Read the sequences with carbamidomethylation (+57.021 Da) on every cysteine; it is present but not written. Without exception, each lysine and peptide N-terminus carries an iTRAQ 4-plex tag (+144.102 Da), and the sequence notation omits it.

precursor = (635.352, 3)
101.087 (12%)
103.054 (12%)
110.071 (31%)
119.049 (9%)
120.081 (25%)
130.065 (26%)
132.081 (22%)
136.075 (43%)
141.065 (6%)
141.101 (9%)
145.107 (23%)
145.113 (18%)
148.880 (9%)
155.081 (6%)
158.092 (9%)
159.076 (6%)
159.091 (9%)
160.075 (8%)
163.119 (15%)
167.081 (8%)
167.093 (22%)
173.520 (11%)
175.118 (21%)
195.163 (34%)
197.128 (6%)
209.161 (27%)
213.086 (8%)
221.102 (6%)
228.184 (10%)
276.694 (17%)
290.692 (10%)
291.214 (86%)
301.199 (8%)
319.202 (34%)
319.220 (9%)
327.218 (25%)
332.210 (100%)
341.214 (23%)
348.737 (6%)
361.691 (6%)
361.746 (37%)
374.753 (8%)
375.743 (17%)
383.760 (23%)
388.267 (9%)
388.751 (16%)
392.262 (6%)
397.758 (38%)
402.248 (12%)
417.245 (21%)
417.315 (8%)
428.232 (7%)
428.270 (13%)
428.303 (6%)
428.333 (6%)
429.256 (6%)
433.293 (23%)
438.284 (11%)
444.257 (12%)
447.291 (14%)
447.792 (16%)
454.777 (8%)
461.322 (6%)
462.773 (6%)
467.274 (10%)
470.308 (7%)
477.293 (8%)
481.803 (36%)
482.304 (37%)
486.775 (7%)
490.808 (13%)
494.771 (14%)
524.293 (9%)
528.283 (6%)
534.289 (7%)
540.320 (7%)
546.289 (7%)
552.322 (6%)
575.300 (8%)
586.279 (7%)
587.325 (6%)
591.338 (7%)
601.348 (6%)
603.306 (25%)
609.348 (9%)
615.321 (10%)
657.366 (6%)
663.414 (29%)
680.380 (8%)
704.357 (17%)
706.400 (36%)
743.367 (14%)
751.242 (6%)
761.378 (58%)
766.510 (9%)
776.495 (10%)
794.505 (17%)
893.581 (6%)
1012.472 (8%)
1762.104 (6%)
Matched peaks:
- 332.210: b3-18^2+
- 761.378: y7
- 136.075: imm Y
- 397.758: b4^2+
- 482.304: b6-18^2+ isotope
- 481.803: b6-18^2+
- 663.414: b3-18
- 603.306: y5
- 341.214: b3^2+
- 175.118: y1
- 417.245: y3
- 794.505: b4
- 704.357: y6
- 388.751: b4-18^2+
- 447.291: b5^2+
- 743.367: y7-18
- 490.808: b6^2+
- 438.284: b5-18^2+
- 290.692: b2^2+
- 776.495: b4-18
- 766.510: a4
- 158.092: y1-17
- 586.279: y5-17
- 546.289: y4
- 893.581: b5
- 528.283: y4-18
Peptide: KYTLVSYGTGELER
Conf.: high
Alternative assignments: none in contention
Formula: C80[13C]6H138N20[15N]2O26
Monoisotopic mass: 1903.0295 Da
Matched intensity: 38%
Bonds covered: 11 of 13
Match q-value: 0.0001
Source protein: Synaptopodin-2 (SYNPO2, Q9UMS6)
Taxon: Homo sapiens
Measured neutral mass: 1903.034 Da

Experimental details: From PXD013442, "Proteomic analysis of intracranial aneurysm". The biological material was derived from Homo sapiens. Experimental condition: material: brain vessel tissue; groups in itraq mix: control and three intracranial aneurysm subgroups (pooled). Digestion: trypsin. The instrument in this experiment was LTQ Orbitrap; ions were fragmented by HCD.